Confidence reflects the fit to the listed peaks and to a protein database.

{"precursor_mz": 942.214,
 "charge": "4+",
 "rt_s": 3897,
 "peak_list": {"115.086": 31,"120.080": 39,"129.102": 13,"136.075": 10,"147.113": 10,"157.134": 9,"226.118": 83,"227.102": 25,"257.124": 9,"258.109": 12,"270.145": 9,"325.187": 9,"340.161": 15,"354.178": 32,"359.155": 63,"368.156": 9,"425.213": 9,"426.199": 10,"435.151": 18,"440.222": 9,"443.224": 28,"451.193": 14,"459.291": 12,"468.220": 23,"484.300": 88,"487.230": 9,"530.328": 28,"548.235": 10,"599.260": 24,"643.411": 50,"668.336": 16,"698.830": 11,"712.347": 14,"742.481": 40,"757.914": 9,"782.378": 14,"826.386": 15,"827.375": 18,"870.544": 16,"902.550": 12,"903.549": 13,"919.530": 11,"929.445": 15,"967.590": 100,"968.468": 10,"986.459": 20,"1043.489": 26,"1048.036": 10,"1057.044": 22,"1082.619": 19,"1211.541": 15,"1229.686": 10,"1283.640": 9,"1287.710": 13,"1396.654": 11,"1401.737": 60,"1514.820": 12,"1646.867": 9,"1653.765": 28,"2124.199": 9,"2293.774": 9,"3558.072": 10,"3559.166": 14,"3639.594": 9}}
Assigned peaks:
147.113,y1 +K
459.291,y4 +QAL
530.328,y5 +A
643.411,y6 +L
742.481,y7 +V
870.544,y8 +Q
967.590,y9 +P
484.300,y9(2+)
1082.619,y10 +D
1229.686,y11 +F
1401.737,y13 +N(deam)G
1514.820,y14 +L
757.914,y14(2+)
1057.044,y19(2+)
443.224,b5
668.336,b7 +PQ
782.378,b9 +GG
929.445,b10 +F
986.459,b11 +G
1043.489,b12 +G
1396.654,b15 +PQQ
129.102,y1-H2O
1048.036,y19-H2O(2+)
425.213,b5-H2O
426.199,b5-NH3
157.134,a2
226.118,internal-PQ
257.124,internal-QQ
325.187,internal-PQV
340.161,internal-NPQ
354.178,internal-PQQ
435.151,internal-N(deam)GFD
468.220,internal-PQQN
487.230,internal-QNML
599.260,internal-PQQNM
712.347,internal-PQQNML
120.080,imm(F)
Top hit: LAGSNPQGGFGGPQQQQPQQNMLN(deam)GFDPQVLAQALK at M+1
ID confidence: 40%
Alternative assignments: LAGSNPQGGFGGPQQQQ(deam)PQQNMLN(deam)GFDPQVLAQALK (25%); LAGSNPQGGFGGPQQQ(deam)QPQQNMLN(deam)GFDPQVLAQALK (15%)
Observed mass: 3764.827 Da (M+1 peak)

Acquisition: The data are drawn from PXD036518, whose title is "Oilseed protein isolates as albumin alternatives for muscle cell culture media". Sample conditions: organism: Brassica napus; material: rapeseed protein isolate; extract: alkaline extraction, acid precipitation, soluble at pH 7.2, ultrafiltration 3 kDa. Protein cleavage by trypsin. The spectra come from Orbitrap Exploris 480, and fragmentation was by HCD.